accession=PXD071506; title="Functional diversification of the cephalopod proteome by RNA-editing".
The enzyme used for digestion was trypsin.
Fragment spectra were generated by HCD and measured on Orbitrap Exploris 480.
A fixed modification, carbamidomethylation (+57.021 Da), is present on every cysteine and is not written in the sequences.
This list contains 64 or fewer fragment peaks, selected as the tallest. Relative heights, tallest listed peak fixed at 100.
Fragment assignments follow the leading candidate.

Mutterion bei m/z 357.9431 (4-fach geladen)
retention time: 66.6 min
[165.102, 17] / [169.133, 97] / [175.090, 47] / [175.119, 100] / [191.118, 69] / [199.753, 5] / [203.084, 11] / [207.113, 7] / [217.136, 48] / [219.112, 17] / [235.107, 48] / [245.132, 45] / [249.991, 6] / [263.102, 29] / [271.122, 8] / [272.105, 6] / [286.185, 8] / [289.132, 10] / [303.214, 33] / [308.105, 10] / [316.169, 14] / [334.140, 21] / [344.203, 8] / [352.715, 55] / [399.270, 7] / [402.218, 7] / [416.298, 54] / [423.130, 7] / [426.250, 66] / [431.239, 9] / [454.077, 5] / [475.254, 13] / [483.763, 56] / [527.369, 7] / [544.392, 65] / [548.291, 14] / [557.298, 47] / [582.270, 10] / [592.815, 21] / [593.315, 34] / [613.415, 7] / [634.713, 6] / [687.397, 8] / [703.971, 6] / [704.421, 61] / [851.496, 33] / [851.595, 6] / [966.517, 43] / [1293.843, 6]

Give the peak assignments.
{"175.119": "y1", "303.214": "y2", "416.298": "y3", "544.392": "y4", "704.421": "y5", "352.715": "y5²⁺", "851.496": "y6", "426.250": "y6²⁺", "966.517": "y7", "483.763": "y7²⁺", "557.298": "y8²⁺", "592.815": "y9²⁺", "245.132": "b2", "316.169": "b3", "286.185": "y2-NH3", "399.270": "y3-NH3", "527.369": "y4-NH3", "687.397": "y5-NH3", "344.203": "y5-NH3²⁺", "475.254": "y7-NH3²⁺", "548.291": "y8-H2O²⁺", "217.136": "a2", "175.090": "int MA-CO", "191.118": "int AF-CO", "203.084": "int MA", "219.112": "int AF", "235.107": "int FD-CO", "263.102": "int FD", "289.132": "int CK", "308.105": "int FC", "334.140": "int AFD", "402.218": "int CKI", "423.130": "int DFC"}

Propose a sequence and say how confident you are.
LMAFDFCKIKR, probability 0.99

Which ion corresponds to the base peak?
What appears at m/z 175.119 is y1, namely the last residue (R), charge 1+.

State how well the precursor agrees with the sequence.
Against the calculated m/z of 357.9427, the error is +1.1 ppm.

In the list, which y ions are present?
y1, y2, y3, y4, y5, y6, y7, y8 and y9.

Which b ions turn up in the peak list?
b2 and b3.